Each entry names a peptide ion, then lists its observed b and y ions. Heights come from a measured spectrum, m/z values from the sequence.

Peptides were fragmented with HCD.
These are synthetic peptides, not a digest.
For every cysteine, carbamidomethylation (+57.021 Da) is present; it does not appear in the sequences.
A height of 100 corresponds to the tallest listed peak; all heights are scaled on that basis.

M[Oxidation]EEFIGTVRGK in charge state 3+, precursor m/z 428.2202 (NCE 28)
<pre>
147.113(4) [y(1)]
204.134(2) [y(2)]
230.156(3) [y(4)++]
277.085(14) [b(2)]
280.679(11) [y(5)++]
309.190(57) [y(6)++]
360.235(8) [y(3)]
365.732(20) [y(7)++]
406.128(18) [b(3)]
439.266(25) [y(8)++]
459.304(22) [y(4)]
503.788(21) [y(9)++]
553.196(22) [b(4)]
560.352(22) [y(5)]
568.309(11) [y(10)++]
617.373(100) [y(6)]
730.457(12) [y(7)]
877.525(3) [y(8)]
</pre>

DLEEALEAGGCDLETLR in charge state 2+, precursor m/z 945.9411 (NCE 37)
<pre>
175.119(29) [y(1)]
229.118(43) [b(2)]
288.203(9) [y(2)]
358.161(33) [b(3)]
389.251(23) [y(3)]
487.203(21) [b(4)]
518.293(10) [y(4)]
558.241(25) [b(5)]
631.377(50) [y(5)]
671.325(5) [b(6)]
746.404(8) [y(6)]
906.435(7) [y(7)]
963.456(23) [y(8)]
1020.478(100) [y(9)]
1091.515(99) [y(10)]
1220.558(65) [y(11)]
1333.642(38) [y(12)]
1404.679(16) [y(13)]
1533.721(6) [y(14)]
</pre>

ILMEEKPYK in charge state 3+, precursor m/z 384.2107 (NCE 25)
<pre>
147.113(9) [y(1)]
227.175(14) [b(2)]
268.166(1) [y(4)++]
310.176(3) [y(2)]
332.687(2) [y(5)++]
397.208(6) [y(6)++]
407.229(23) [y(3)]
462.728(100) [y(7)++]
519.270(92) [y(8)++]
535.324(9) [y(4)]
664.366(20) [y(5)]
793.409(50) [y(6)]
924.450(13) [y(7)]
</pre>

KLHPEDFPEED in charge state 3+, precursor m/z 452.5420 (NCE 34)
<pre>
134.045(100) [y(1)]
242.186(5) [b(2)]
263.087(5) [y(2)]
303.174(1) [b(5)++]
360.687(17) [b(6)++]
379.245(24) [b(3)]
434.222(35) [b(7)++]
476.298(5) [b(4)]
482.748(14) [b(8)++]
547.269(3) [b(9)++]
605.341(4) [b(5)]
720.367(11) [b(6)]
867.436(28) [b(7)]
1093.531(3) [b(9)]
</pre>

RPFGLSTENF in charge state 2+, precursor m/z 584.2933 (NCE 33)
<pre>
166.086(58) [y(1)]
254.161(14) [b(2)]
280.129(23) [y(2)]
380.211(3) [b(7)++]
401.230(9) [b(3)]
444.732(4) [b(8)++]
458.251(15) [b(4)]
571.335(48) [b(5)]
658.367(33) [b(6)]
759.415(44) [b(7)]
888.457(100) [b(8)]
1002.500(36) [b(9)]
</pre>